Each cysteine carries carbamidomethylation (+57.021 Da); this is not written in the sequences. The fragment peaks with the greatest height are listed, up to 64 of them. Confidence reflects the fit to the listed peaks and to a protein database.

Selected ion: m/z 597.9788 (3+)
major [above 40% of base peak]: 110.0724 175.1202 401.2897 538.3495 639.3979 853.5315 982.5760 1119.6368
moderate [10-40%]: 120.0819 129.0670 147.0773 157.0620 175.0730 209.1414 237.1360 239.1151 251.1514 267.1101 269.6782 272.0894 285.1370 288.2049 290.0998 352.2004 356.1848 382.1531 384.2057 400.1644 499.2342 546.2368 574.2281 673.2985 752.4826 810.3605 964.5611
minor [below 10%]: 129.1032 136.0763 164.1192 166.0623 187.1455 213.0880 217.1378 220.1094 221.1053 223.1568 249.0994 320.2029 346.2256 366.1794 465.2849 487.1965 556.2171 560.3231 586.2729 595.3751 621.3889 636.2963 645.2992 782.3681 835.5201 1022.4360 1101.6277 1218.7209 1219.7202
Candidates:
- SSDFHVHQ[Deamidated]TITHLLR (almost certain)
PTMs: deamidation on Q8
Formula: C79H122N24O24
Calculated mass: 1790.9064 Da
Share of listed intensity explained: 87%
Bonds covered: 12 of 14
Protein match: Polyunsaturated fatty acid 5-lipoxygenase (ALOX5, P09917)
Organism: Homo sapiens
Order not shown by the fragments: F4-H5
Peaks accounted for: 175.1202 = y1 +R, 288.2049 = y2 +L, 401.2897 = y3 +L, 538.3495 = y4 +H, 269.6782 = y4(2+), 639.3979 = y5 +T, 320.2029 = y5(2+), 752.4826 = y6 +I, 853.5315 = y7 +T, 982.5760 = y8 +Q[Deamidated], 1119.6368 = y9 +H, 560.3231 = y9(2+), 175.0730 = b2 +SS, 290.0998 = b3 +D, 574.2281 = b5 +FH, 673.2985 = b6 +V, 810.3605 = b7 +H, 621.3889 = y5-18, 835.5201 = y7-18, 964.5611 = y8-18, 1101.6277 = y9-18, 157.0620 = b2-18, 272.0894 = b3-18, 556.2171 = b5-18, 1022.4360 = b9-18, 147.0773 = a2, 546.2368 = a5, 645.2992 = a6, 782.3681 = a7, 209.1414 = int(HV-28), 221.1053 = int(TH-18), 223.1568 = int(HL-28), 237.1360 = int(HV), 239.1151 = int(TH), 251.1514 = int(HL), 267.1101 = int(HQ[Deamidated]), 285.1370 = int(FH), 352.2004 = int(ITH), 366.1794 = int(VHQ[Deamidated]), 384.2057 = int(FHV), 400.1644 = int(DFH), 465.2849 = int(ITHL), 487.1965 = int(SDFH), 499.2342 = int(DFHV), 110.0724 = Imm-H, 120.0819 = Imm-F

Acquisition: The material is from Homo sapiens. Digestion was done with trypsin. MS2 fragmentation method: HCD.